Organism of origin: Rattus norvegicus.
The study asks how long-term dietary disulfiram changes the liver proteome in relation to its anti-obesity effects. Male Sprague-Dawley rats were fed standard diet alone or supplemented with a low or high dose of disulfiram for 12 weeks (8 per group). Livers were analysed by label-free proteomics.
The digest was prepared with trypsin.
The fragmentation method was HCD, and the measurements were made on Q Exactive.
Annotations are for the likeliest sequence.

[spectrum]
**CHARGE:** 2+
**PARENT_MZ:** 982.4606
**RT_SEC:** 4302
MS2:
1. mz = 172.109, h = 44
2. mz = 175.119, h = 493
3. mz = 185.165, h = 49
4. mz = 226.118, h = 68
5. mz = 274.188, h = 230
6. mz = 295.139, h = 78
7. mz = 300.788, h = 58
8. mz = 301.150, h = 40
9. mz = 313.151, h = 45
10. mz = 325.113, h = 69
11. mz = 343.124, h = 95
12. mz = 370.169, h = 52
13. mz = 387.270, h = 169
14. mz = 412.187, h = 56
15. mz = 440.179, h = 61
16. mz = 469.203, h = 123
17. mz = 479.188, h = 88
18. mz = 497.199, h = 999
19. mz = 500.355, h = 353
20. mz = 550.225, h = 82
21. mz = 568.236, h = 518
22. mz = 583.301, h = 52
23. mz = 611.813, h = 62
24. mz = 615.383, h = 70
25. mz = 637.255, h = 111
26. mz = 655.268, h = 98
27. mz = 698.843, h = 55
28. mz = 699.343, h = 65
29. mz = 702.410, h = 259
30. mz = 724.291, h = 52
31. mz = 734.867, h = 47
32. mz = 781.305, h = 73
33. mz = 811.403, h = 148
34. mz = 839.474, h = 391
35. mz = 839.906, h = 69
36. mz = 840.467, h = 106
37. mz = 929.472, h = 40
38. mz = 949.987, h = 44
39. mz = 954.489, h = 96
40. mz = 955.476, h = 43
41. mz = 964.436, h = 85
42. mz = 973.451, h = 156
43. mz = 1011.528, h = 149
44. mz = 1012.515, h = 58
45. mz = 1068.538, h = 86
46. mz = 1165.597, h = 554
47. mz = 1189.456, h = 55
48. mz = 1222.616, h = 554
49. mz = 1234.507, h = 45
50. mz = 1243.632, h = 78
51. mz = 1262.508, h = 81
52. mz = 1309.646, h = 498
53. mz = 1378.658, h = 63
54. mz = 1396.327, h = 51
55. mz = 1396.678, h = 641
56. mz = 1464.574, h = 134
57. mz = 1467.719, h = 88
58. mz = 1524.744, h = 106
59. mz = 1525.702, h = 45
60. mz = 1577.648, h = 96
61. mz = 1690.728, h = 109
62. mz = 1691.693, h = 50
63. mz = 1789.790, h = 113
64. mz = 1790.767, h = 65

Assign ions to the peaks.
ion	m/z
y_1	175.12
y_2	274.19
y_3	387.27
y_4	500.36
y_5	615.38
y_6	702.41
y_7	839.47
y_9	1011.53
y_10	1068.54
y_11	1165.60
y_11 2+	583.30
y_12	1222.62
y_12 2+	611.81
y_13	1309.65
y_14	1396.68
y_14 2+	698.84
y_15	1467.72
y_16	1524.74
y_17 2+	811.40
y_18 2+	839.91
b_4	343.12
b_5	440.18
b_6	497.20
b_7	568.24
b_8	655.27
b_15	1262.51
b_17	1464.57
b_18	1577.65
b_19	1690.73
b_20	1789.79
y_14-H2O	1378.66
b_4-H2O	325.11
b_6-H2O	479.19
b_7-H2O	550.23
b_8-H2O	637.26
b_9-H2O	724.29
b_10-H2O	781.31
a_6	469.20
a_15	1234.51
precursor-H2O 2+	973.45
internal PGA	226.12
internal PGAS	313.15
y_14 2+ isotope	699.34

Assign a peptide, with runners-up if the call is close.
[Gln->pyro-Glu]-QSSGPGASSGPGGDHSDLIVR [0.99]

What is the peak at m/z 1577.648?
Identity of m/z 1577.648: b_18 - the first 18 residues (QSSGPGASSGPGGDHSDL), charge 1+.

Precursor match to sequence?
The error is +1.8 ppm relative to the theoretical m/z of 982.4588.

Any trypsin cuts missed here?
No site was missed.